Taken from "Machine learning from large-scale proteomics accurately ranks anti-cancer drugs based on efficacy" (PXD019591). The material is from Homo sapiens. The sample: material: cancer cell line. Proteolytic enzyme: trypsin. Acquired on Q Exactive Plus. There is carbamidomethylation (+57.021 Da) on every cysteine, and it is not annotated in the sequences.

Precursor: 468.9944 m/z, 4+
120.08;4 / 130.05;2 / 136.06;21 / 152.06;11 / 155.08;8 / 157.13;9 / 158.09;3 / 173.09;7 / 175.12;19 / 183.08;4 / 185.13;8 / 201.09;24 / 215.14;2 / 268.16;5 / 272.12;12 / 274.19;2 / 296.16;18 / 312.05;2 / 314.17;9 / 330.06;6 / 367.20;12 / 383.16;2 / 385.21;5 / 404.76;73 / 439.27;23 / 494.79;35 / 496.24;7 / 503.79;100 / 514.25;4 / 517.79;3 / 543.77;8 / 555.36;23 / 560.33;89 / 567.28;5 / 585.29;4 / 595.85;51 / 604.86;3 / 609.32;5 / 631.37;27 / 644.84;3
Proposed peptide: EALAEAALES(ph)PRPALVR
P(correct): 0.99
Other possibilities: none
Modified residues: phosphorylation on S10
Calculated mass: 1871.9506 Da
Error: -1.1 ppm
Share of listed intensity explained: 85%
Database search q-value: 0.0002
From protein: Na(+)/H(+) exchange regulatory cofactor NHE-RF1 (NHERF1, O14745)
Residues: 271-287
Protein's organism: Homo sapiens
Neutral mass: 1871.948 Da
Residues whose order the peaks leave open: E1-A2, L8-S10, P11-R12, P13-L15
Annotation:
120.08;4 "none" / 130.05;2 "none" / 136.06;21 "none" / 152.06;11 "none" / 155.08;8 "none" / 157.13;9 "AL-CO internal" / 158.09;3 "y(1)-NH3+" / 173.09;7 "a(2)+" / 175.12;19 "y(1)+" / 183.08;4 "b(2)-H2O+" / 185.13;8 "AL internal" / 201.09;24 "b(2)+" / 215.14;2 "none" / 268.16;5 "none" / 272.12;12 "AEA internal" / 274.19;2 "y(2)+" / 296.16;18 "b(3)-H2O+" / 312.05;2 "none" / 314.17;9 "b(3)+" / 330.06;6 "none" / 367.20;12 "b(4)-H2O+" / 383.16;2 "none" / 385.21;5 "b(4)+" / 404.76;73 "y(7)++" / 439.27;23 "y(8)-H3PO4++" / 494.79;35 "none" / 496.24;7 "b(5)-H2O+" / 503.79;100 "y(9)-H3PO4++" / 514.25;4 "b(5)+" / 517.79;3 "none" / 543.77;8 "y(9)-H2O++" / 555.36;23 "y(5)+" / 560.33;89 "y(10)-H3PO4++" / 567.28;5 "b(6)-H2O+" / 585.29;4 "b(6)+" / 595.85;51 "y(11)-H3PO4++" / 604.86;3 "none" / 609.32;5 "y(10)++" / 631.37;27 "y(12)-H3PO4++" / 644.84;3 "y(11)++"